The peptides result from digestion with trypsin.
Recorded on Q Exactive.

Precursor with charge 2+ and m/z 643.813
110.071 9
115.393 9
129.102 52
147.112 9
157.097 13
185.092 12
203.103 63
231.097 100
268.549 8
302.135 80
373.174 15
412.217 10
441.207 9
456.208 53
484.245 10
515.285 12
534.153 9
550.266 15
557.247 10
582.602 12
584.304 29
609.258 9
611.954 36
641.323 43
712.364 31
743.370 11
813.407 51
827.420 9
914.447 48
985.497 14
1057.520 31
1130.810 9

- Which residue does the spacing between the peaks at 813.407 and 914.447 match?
  Peak-to-peak difference 101.040; matches threonine (T), residue mass 101.048.

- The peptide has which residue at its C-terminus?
  Asparagine [N].

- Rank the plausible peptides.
  TEAATTAGKPEPN - firm, 99%

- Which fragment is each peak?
  203.103 → a2
231.097 → b2
302.135 → b3
373.174 → b4
412.217 → internal GKPE
456.208 → y4
484.245 → y10-H2O^2
557.247 → b6-H2O
584.304 → y5
641.323 → y6
712.364 → y7
813.407 → y8
914.447 → y9
985.497 → y10
1057.520 → b11